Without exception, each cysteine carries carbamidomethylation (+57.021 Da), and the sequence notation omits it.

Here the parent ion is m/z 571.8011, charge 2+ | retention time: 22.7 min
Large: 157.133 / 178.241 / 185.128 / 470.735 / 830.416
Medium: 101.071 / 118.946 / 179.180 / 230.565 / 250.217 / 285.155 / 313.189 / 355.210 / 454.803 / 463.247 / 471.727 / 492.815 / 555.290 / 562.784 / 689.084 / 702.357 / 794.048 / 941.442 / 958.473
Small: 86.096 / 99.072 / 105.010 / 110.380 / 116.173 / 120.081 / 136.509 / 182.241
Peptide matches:
#1 ALQGAFAEHAK, 99%
Formula: C51H79N15O15
Mass error: -0.3 ppm
Matched intensity: 63%
Cleavages seen: 5 of 10
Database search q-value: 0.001
Protein: Pyridoxal 5'-phosphate synthase subunit PdxT (pdxT, A0A0S3UJW0)
Position in protein: 7-17
Organism: Prevotella intermedia
Precursor neutral mass: 1141.588 Da
Cleavage: one end was not made by the enzyme
Order taken from the database: A1-L2, G4-A5, A7-E8, H9-K11
Marked peaks: 86.096 (Imm-L/I) | 101.071 (Imm-Q) | 120.081 (Imm-F) | 157.133 (a2) | 185.128 (b2) | 313.189 (b3) | 355.210 (y3) | 470.735 (y9-H2O++) | 555.290 (y5) | 702.357 (y6) | 830.416 (y8) | 941.442 (y9-NH3) | 958.473 (y9)

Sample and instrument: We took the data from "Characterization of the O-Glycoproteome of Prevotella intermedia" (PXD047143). The sample originates from Prevotella intermedia ATCC 25611 = DSM 20706. Cleavage enzyme: trypsin. How were the spectra acquired? On Orbitrap Fusion Lumos, using HCD.